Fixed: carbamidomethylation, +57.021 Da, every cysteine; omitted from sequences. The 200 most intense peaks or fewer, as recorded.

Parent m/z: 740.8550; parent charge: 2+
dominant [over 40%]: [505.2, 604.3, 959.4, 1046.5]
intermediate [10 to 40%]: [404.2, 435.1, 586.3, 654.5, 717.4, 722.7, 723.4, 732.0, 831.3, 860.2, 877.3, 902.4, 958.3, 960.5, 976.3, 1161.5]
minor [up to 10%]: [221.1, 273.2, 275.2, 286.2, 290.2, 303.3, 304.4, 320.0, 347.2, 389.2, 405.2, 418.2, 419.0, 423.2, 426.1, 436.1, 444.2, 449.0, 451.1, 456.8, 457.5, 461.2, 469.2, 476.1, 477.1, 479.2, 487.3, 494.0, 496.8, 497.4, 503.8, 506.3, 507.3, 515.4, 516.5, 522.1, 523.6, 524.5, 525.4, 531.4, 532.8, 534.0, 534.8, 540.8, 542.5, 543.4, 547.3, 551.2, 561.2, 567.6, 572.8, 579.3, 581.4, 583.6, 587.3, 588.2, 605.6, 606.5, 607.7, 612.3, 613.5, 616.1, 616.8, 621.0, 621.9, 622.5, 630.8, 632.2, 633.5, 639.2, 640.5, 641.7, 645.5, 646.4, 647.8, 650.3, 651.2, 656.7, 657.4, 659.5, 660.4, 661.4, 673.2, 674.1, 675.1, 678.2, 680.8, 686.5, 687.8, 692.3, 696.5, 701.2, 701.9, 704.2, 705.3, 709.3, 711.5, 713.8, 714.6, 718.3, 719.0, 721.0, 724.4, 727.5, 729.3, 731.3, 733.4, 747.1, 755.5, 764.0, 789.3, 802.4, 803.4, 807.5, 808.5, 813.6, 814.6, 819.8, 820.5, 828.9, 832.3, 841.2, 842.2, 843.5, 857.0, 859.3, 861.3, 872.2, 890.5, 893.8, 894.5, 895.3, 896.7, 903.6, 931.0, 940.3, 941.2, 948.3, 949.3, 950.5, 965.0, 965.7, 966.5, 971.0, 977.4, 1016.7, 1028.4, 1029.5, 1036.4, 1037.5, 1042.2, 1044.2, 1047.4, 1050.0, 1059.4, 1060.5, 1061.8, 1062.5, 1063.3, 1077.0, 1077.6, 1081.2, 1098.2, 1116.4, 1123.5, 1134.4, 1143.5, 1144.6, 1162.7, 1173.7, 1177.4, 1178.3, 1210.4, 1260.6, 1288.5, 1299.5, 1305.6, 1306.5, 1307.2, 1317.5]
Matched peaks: 347.2 is y3 | 404.2 is y4 | 505.2 is y5 | 604.3 is y6 | 717.4 is y7 | 831.3 is y8 | 902.4 is y9 | 959.4 is y10 | 1046.5 is y11 | 1161.5 is y12 | 1260.6 is y13 | 221.1 is b2 | 320.0 is b3 | 435.1 is b4 | 522.1 is b5 | 650.3 is b7 | 877.3 is b9 | 976.3 is b10 | 1306.5 is b14 | 487.3 is y5-H2O | 586.3 is y6-H2O | 1143.5 is y12-H2O | 561.2 is b6-H2O | 632.2 is b7-H2O | 859.3 is b9-H2O | 860.2 is b9-NH3 | 1059.4 is b11-H2O | 732.0 is precursor-H2O²⁺ | 405.2 is y4 13C | 436.1 is b4 13C | 506.3 is y5 13C | 651.2 is b7 13C | 718.3 is y7 13C | 832.3 is y8 13C | 861.3 is b9-NH3 13C | 960.5 is y10 13C | 977.4 is b10 13C | 1047.4 is y11 13C | 1144.6 is y12-H2O 13C
Best match: YGVDSGANLVTGGDR, firm
Theoretical neutral mass: 1479.6954 Da
Precursor error: +0.0 ppm
Share of listed intensity explained: 62%
Bonds covered: 12 of 14
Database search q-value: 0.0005
From protein: Aldehyde dehydrogenase ALDH2b (Os06g0270900, A3BAJ7)
Protein's organism: Oryza sativa
Precursor neutral mass: 1479.695 Da
Stretches of unproven order: Y1-G2, G13-D14

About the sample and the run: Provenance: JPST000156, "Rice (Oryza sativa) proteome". Organism of origin: Oryza sativa. Protein cleavage by trypsin. Run on LTQ Orbitrap. The fragment scans are low resolution (about ±0.5 m/z).